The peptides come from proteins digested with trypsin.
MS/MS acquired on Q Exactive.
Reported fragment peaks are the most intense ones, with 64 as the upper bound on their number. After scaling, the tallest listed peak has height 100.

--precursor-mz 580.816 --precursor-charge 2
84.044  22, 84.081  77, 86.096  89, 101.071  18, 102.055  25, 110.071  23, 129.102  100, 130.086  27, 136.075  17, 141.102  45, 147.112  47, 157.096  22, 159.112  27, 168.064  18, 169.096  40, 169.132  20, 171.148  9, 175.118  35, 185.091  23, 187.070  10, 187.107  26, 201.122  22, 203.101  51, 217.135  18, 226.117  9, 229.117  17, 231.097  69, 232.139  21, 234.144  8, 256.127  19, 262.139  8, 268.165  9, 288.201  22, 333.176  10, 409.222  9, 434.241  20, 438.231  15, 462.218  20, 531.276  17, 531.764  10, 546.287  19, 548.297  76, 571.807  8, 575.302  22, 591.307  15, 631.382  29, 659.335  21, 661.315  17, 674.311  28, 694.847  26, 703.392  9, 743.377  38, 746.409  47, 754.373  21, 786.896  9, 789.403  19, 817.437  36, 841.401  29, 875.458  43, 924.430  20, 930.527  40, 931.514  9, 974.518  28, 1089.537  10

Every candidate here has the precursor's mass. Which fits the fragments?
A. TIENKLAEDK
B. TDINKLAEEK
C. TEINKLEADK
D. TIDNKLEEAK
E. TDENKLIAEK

TEINKLEADK (C). Matched fragment ions of the b and y series: 7 for A, 1 for B, 10 for C, 1 for D and 1 for E.

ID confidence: probable
Peaks accounted for: 84.044 immonium E-H2O; 84.081 immonium K-NH3; 86.096 immonium L/I; 102.055 immonium E; 129.102 y(1)-H2O; 130.086 y(1)-NH3; 147.112 y(1); 203.101 a(2); 231.097 b(2); 262.139 y(2); 333.176 y(3); 409.222 y(7)(2+); 462.218 y(4); 571.807 precursor-H2O(2+); 575.302 y(5); 703.392 y(6); 817.437 y(7); 930.527 y(8)